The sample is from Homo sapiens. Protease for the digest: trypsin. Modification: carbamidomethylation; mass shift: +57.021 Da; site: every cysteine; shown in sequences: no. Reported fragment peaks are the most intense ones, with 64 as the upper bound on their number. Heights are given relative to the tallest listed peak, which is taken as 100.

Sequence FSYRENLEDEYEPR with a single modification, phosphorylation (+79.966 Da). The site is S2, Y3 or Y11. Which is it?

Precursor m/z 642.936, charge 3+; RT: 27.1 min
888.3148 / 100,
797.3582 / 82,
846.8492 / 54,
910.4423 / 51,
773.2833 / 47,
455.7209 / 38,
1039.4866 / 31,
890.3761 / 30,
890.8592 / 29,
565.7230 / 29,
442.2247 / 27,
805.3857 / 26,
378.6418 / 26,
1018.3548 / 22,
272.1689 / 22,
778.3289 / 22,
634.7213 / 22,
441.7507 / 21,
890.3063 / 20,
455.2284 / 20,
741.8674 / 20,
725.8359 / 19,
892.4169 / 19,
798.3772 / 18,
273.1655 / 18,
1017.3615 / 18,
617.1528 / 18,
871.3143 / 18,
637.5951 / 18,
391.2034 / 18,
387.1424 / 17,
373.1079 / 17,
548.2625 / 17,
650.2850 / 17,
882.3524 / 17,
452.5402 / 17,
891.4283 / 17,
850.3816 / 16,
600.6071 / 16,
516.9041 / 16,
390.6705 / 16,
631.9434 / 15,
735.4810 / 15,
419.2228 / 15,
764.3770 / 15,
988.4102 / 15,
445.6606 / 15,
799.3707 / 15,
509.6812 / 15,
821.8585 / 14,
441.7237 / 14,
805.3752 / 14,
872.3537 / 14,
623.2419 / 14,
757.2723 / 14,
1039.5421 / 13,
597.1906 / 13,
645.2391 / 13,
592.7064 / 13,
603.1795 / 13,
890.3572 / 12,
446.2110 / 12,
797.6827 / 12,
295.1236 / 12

It is on Y11, making the peptide FSYRENLEDEY[Phospho]EPR. When tested against b6 at 797.3582, y6 at 888.3148 and b7 at 910.4423, the placement at Y11 holds and the placement at Y3 does not. Supporting ion data: b6 at 797.3582, y12++ at 846.8492 and y6 at 888.3148. Fit: Y11, not S2.

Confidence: confident, 99%
Assigned peaks: 272.17 -> y2, 387.14 -> y5++, 390.67 -> b6-NH3++, 455.72 -> b7++, 565.72 -> y8++, 617.15 -> internal EDEY[Phospho], 773.28 -> y5, 797.36 -> b6, 846.85 -> y12++, 888.31 -> y6, 890.36 -> y13++, 892.42 -> b7-H2O, 910.44 -> b7, 1017.36 -> y7, 1039.49 -> b8